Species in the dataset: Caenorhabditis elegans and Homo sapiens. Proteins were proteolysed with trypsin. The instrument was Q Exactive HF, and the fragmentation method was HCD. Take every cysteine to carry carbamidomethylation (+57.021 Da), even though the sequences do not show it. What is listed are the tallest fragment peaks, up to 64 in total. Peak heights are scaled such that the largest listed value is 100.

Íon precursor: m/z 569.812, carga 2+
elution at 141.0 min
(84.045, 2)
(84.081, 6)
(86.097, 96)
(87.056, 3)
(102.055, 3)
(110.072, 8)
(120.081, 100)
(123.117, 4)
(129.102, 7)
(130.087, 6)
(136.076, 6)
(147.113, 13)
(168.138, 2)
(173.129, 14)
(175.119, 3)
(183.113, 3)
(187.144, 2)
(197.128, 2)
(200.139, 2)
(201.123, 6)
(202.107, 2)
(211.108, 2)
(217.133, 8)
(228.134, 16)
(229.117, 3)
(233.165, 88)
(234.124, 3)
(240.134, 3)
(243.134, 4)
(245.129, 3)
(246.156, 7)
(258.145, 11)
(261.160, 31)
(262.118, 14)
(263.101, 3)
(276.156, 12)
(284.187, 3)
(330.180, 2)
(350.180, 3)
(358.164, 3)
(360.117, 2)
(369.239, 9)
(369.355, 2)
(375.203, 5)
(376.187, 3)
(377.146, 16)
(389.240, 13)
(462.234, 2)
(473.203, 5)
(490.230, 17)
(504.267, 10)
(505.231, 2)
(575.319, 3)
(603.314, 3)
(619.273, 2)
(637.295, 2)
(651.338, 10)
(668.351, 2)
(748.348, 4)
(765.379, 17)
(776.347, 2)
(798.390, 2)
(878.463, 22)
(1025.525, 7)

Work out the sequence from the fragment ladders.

The precursor has m/z 569.812 and charge 2+, which gives a neutral mass of 1137.609 Da.

Reading the y ions from the C-terminus, with water plus a proton (19.018) as the start:
y1 147.113: +128.095 = K
y2 276.156: +129.043 = E
y3 389.240: +113.084 = L/I
y4 504.267: +115.027 = D
y5 651.338: +147.071 = F
y6 765.379: +114.041 = N
y7 878.463: +113.084 = L/I
y8 1025.525: +147.062 = F
Final y -> MH+: 113.09 = L/I

matched_peptide = LFLNFDIEK; calculated_mass = 1137.607 Da. The ladders do not distinguish L from I.

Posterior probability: 99%
Ion assignments:
mz,ion
84.045,imm(E-H2O)
84.081,imm(K-NH3)
86.097,imm(L/I)
87.056,imm(N)
102.055,imm(E)
120.081,imm(F)
129.102,y1-H2O
130.087,y1-NH3
147.113,y1
200.139,int. LN-CO
201.123,int. DI-CO
228.134,int. LN
229.117,int. DI
233.165,a2
234.124,int. NF-CO
243.134,int. IE
258.145,y2-H2O
261.160,b2
262.118,int. NF
263.101,int. FD
276.156,y2
358.164,int. DIE
375.203,int. FLN
376.187,int. FDI
377.146,int. NFD
389.240,y3
490.230,int. LNFD
504.267,y4
505.231,int. FDIE
651.338,y5
748.348,y6-NH3
765.379,y6
878.463,y7
1025.525,y8